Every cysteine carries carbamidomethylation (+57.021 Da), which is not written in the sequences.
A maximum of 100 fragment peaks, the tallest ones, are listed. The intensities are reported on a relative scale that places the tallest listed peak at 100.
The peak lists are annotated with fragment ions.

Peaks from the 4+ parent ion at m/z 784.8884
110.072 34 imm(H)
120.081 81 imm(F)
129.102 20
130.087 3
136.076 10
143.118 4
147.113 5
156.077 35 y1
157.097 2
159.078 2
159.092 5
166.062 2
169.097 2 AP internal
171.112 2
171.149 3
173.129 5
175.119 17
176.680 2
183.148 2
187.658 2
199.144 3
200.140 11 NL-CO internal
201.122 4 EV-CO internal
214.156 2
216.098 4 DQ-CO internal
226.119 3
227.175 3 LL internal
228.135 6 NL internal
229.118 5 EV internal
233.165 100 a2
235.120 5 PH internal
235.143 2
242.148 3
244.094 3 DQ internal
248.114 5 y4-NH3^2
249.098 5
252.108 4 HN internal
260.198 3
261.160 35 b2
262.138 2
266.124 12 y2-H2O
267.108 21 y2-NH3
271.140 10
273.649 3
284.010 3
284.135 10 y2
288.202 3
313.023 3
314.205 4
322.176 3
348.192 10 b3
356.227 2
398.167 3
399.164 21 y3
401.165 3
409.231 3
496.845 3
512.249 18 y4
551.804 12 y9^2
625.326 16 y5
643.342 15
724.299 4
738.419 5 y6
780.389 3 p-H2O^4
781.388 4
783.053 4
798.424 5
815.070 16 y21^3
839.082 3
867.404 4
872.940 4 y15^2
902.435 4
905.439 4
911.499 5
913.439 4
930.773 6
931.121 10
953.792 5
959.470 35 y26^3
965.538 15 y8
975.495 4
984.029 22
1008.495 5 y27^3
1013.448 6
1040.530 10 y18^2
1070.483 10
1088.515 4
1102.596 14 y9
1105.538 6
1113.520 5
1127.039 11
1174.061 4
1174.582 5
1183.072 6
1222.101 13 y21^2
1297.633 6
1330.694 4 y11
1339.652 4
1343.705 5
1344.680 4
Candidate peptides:
#1 LFSSSTAPHETSFGEEVEVHNLLIIDQH [99%]
Modified residues: none | Molecular formula: C139H210N36O47 | Monoisotopic mass: 3135.5149 Da | Explained intensity: 63% | Cleavages seen: 15 of 27 | From protein: DNA damage-binding protein 1 (DDB1, Q16531) | Location: 770-797 | Species: Homo sapiens | Observed mass: 3135.524 Da

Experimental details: This one is from Homo sapiens. Peptide fragmentation: HCD.